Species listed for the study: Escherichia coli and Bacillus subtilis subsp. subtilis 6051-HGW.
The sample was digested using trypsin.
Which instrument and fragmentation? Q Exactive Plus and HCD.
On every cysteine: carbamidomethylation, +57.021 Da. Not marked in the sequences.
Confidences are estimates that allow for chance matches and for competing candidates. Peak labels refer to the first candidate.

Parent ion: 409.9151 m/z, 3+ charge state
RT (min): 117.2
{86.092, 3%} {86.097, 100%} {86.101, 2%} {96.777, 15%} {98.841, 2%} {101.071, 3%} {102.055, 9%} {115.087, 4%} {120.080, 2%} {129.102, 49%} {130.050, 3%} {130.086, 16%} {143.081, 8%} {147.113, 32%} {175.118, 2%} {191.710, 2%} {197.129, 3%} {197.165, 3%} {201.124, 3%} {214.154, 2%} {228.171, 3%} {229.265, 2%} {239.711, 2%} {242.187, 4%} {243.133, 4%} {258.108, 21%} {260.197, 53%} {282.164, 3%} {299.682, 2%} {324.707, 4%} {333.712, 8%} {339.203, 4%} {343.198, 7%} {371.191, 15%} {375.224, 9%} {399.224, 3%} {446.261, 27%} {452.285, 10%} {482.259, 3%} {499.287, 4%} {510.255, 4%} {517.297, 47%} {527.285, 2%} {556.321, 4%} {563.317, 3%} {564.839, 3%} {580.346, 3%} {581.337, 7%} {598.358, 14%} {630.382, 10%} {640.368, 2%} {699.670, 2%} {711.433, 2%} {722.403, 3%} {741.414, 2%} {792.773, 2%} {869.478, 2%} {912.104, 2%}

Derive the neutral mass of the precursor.
1226.723 Da. Working: subtract the proton mass 1.00728 from the m/z, then multiply by 3.

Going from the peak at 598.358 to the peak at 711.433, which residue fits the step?
Between the peaks lies a gap of 113.075, matching leucine or isoleucine (L/I), for which the residue mass is 113.084.

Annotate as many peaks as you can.
147.113 → y1
260.197 → y2
375.224 → y3
446.261 → y4
517.297 → y5
630.382 → y6
564.839 → y10^2
228.171 → b2
598.358 → b5
299.682 → b5^2
711.433 → b6
129.102 → y1-H2O
130.086 → y1-NH3
242.187 → y2-H2O
499.287 → y5-H2O
741.414 → y7-NH3
869.478 → y8-H2O
556.321 → y10-NH3^2
452.285 → b4-H2O
580.346 → b5-H2O
581.337 → b5-NH3
115.087 → internal-AA-CO
143.081 → internal-AA
243.133 → internal-LE
258.108 → internal-EQ
371.191 → internal-LEQ
86.097 → imm. L/I
101.071 → imm. Q
102.055 → imm. E

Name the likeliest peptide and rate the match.
VKLEQIAADIK
P(correct): 99%
Other contenders: n/a

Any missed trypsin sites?
1 in total, after K2.

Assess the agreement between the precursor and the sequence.
By calculation the m/z is 409.9151, which means an error of 0.0 ppm.

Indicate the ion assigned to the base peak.
m/z 86.097: imm. L/I, the immonium ion of leucine or isoleucine.

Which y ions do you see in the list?
y1, y2, y3, y4, y5, y6 and y10.